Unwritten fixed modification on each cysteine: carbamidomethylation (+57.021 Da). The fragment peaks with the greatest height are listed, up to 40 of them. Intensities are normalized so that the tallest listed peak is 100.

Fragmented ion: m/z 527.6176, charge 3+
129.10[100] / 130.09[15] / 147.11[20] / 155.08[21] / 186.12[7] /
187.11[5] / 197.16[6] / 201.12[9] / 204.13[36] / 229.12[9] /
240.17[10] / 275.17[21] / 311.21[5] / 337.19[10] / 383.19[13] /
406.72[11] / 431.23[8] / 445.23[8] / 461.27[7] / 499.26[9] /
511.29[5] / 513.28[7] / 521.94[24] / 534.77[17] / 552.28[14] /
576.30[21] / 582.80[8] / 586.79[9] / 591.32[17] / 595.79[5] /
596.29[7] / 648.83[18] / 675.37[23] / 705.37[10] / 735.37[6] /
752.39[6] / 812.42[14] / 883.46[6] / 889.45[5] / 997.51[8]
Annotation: 147.11 -> y1 +K; 204.13 -> y2 +G; 275.17 -> y3 +A; 461.27 -> y5 +SV; 576.30 -> y6 +D; 675.37 -> y7 +V; 812.42 -> y8 +H; 406.72 -> y8 2+; 883.46 -> y9 +A; 997.51 -> y10 +N; 499.26 -> y10 2+; 534.77 -> y11 2+ +A; 591.32 -> y12 2+ +L; 648.83 -> y13 2+ +D; 705.37 -> y14 2+ +L; 129.10 -> y1-H2O; 130.09 -> y1-NH3; 186.12 -> y2-H2O; 187.11 -> y2-NH3; 582.80 -> y12-NH3 2+; 383.19 -> b3-NH3; 752.39 -> b7-NH3; 889.45 -> b8-NH3; 445.23 -> b8-NH3 2+; 552.28 -> b10-NH3 2+; 595.79 -> b11-NH3 2+; 521.94 -> prec-NH3 3+; 201.12 -> int. LD-CO; 229.12 -> int. LD; 596.29 -> b11-NH3 2+ iso1
Proposed peptide: (+43.01)-KLDLANAHVDSVAGK
Confidence: probable
Other contenders: n/a
Modified residues: carbamylation on the N-terminus | Formula: C67H113N21O23 | Calculated monoisotopic mass: 1579.8318 Da | Precursor error: -0.5 ppm | Matched intensity: 84% | Cleavages seen: 13 of 14 | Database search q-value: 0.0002 | Protein's organism: Trichoplusia ni | Order not fixed by the main ion series: S11-V12

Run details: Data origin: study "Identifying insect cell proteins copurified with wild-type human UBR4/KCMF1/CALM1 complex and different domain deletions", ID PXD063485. Sample: Trichoplusia ni. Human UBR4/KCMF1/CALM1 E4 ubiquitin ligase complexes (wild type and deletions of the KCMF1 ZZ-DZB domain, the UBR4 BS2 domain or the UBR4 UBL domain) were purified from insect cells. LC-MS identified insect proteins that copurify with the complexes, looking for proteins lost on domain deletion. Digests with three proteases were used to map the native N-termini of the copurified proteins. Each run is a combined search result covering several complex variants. Sample conditions: strain: High Five cells; material: purified recombinant human UBR4/KCMF1/CALM1 complex with copurified insect proteins; extract: HisTrap affinity and size-exclusion purification. Peptides were produced with trypsin as the protease. Fragmentation by HCD; spectra measured on Orbitrap Exploris 480.